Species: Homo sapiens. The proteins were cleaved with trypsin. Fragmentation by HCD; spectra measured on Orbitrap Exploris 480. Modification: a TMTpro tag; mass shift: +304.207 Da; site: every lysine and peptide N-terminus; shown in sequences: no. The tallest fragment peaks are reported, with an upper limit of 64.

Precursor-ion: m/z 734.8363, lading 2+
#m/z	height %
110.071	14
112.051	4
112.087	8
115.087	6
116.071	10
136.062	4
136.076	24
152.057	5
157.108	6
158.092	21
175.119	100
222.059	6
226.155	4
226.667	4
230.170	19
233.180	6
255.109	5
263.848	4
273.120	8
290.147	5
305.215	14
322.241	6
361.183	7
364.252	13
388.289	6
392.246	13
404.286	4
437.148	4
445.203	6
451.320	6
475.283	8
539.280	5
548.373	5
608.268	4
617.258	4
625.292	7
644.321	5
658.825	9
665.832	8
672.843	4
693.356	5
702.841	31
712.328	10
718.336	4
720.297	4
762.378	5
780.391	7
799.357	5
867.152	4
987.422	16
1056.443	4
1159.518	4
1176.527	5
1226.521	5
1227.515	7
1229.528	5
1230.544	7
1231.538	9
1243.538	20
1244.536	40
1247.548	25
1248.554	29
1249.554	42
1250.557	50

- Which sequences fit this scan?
  SM(ox)MSSYTADR
Assignment confidence: probable, 90%
Competing matches: SMM(ox)SSYTADR (unlikely, 10%)
Too few site-determining ions to place the modification firmly.

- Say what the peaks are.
  175.12: y1
290.15: y2
361.18: y3
625.29: y5
712.33: y6
799.36: y7
392.25: b1
539.28: b2
157.11: y1-18
158.09: y1-17
273.12: y2-17
445.20: y4-17
608.27: y5-17
475.28: b2-64
693.36: b4-64
780.39: b5-64
364.25: a1
702.84: prec-64^2
112.09: immonium R-17
136.08: immonium Y
305.22: whole tag

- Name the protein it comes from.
  Protein SON (SON, P18583), residues 1113 to 1122.

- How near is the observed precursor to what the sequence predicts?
  m/z (calc) = 734.8402; error = -5.3 ppm.